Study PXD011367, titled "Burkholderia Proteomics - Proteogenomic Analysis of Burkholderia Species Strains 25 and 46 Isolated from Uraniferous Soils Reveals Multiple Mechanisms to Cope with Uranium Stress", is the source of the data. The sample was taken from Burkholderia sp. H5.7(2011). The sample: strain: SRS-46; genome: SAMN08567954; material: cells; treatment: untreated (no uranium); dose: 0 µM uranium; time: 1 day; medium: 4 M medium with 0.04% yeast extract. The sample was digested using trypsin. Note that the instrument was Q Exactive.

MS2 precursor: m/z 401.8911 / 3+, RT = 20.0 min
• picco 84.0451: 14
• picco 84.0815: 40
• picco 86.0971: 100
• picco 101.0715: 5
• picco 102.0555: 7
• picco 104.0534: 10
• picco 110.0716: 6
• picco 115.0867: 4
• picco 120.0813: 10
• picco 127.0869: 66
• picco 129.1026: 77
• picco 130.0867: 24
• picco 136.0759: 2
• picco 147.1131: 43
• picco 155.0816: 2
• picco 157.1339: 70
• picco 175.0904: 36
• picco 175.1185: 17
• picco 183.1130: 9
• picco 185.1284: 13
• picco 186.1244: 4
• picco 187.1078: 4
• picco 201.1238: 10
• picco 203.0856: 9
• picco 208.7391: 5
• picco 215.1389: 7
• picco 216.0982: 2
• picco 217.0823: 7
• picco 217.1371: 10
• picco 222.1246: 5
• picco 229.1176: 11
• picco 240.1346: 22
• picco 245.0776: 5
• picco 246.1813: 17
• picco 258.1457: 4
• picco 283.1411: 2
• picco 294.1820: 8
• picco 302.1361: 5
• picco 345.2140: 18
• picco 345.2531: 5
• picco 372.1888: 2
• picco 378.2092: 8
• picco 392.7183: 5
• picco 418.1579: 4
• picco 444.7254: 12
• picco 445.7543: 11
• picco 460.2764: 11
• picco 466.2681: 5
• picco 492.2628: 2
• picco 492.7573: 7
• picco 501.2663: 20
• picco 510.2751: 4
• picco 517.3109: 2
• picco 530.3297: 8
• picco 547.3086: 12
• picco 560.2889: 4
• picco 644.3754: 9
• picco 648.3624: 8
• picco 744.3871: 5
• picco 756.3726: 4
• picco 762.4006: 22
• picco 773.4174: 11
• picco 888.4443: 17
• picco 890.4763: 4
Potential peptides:
1) ALEKNTSDVVK (0.99)
Mods: none | Molecular formula: C51H90N14O19 | Monoisotopic mass: 1202.6507 Da | Precursor mass error: +0.7 ppm | Bond coverage: 9 of 10 | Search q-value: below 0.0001 | Residues the ladder does not order: A1-L2
Peaks accounted for: Imm-E-18 = 84.0451 | Imm-K-17 = 84.0815 | Imm-L/I = 86.0971 | Imm-E = 102.0555 | y1-18 = 129.1026 | y1-17 = 130.0867 | y1 = 147.1131 | a2 = 157.1339 | b2 = 185.1284 | int(NT) = 216.0982 | int(EK-18) = 240.1346 | y2 = 246.1813 | int(EK) = 258.1457 | int(SDV) = 302.1361 | y3 = 345.2531 | int(EKN) = 372.1888 | int(NTSD) = 418.1579 | y8(2+) = 445.7543 | y4 = 460.2764 | y9-18(2+) = 501.2663 | y9(2+) = 510.2751 | y5 = 547.3086 | y6 = 648.3624 | b7 = 744.3871 | y7 = 762.4006